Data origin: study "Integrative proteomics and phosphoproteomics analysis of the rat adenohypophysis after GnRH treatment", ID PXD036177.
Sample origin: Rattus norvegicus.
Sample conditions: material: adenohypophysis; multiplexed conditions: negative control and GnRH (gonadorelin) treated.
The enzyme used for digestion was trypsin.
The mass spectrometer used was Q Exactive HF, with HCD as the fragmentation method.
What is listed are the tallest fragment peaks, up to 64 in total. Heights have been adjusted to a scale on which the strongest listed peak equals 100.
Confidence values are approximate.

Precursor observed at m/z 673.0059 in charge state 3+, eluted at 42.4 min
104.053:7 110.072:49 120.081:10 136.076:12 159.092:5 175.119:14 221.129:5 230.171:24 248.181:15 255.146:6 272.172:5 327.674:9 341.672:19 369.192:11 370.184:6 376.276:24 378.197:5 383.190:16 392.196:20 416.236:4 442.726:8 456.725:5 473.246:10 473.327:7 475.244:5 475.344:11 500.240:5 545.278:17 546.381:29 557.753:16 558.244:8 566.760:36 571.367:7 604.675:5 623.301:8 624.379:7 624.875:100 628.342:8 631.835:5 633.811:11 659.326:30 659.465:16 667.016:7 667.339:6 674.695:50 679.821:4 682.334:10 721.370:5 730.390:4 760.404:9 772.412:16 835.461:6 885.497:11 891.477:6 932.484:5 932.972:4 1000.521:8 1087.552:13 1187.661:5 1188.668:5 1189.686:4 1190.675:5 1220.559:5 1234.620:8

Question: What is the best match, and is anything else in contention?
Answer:
* [+229.1629]-GEEHTFSDLIWSNPR, probability 99%

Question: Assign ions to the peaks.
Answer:
m/z 110.072: immonium H
m/z 566.760: b8^2
m/z 659.326: y5
m/z 230.171: cleaved tag
m/z 392.196: b5^2
m/z 341.672: b4^2
m/z 545.278: b3
m/z 772.412: y6
m/z 383.190: b5-H2O^2
m/z 557.753: b8-H2O^2
m/z 175.119: y1
m/z 1087.552: y9
m/z 885.497: y7
m/z 369.192: y3-NH3
m/z 682.334: b4
m/z 120.081: immonium F
m/z 473.246: y4
m/z 1234.620: y10
m/z 623.301: b9^2
m/z 1000.521: y8
m/z 255.146: y2-NH3
m/z 378.197: y6-NH3^2
m/z 272.172: y2
m/z 159.092: immonium W
m/z 500.240: b7-H2O^2
m/z 456.725: b6-H2O^2
m/z 416.236: b2

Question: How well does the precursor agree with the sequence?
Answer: With a calculated m/z of 673.0041, the error comes to +2.7 ppm.

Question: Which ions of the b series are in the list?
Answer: b2, b3, b4, b5, b8 and b9.

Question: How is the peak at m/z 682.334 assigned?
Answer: m/z 682.334 is identified as b4, representing the first 4 residues (GEEH), charge 1+.

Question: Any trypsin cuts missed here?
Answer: No missed cleavages.